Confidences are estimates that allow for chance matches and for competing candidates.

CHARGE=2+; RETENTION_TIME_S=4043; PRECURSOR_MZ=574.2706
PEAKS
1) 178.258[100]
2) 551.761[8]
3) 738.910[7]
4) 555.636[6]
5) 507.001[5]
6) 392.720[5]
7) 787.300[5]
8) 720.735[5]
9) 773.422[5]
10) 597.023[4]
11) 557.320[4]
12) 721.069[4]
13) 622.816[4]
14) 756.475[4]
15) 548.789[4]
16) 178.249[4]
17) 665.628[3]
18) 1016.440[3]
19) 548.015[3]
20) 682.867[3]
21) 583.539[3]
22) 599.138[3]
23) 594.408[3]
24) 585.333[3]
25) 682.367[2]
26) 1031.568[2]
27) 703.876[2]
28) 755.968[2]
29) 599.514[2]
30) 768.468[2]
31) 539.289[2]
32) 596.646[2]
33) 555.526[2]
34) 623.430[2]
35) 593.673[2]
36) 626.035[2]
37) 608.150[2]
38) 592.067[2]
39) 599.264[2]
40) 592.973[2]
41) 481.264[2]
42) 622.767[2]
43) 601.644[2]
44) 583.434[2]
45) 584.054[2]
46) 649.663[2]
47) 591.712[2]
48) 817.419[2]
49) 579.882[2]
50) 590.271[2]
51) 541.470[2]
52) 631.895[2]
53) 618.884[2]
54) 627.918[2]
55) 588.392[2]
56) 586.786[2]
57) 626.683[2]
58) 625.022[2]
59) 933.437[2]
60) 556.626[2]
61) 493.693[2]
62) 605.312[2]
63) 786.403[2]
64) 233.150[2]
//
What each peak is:
233.150: y2
786.403: y6
933.437: y7
787.300: b6
1016.440: b8
Candidate peptides:
  DVM(ox)DFYKTL [90%]
Mods: oxidation on M3
Formula: C52H78N10O17S
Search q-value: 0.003
Precursor neutral mass: 1146.527 Da
Stretches of unproven order: D1-V2, D4-Y6

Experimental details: Sampled organism(s): Homo sapiens. Recorded for this sample: material: brain tumor tissue; clinical group: medulloblastoma; extract: HLA class I immunoprecipitation (W6/32). No protease was added before measurement. Instrument: Orbitrap Fusion Lumos (fragmentation by CID).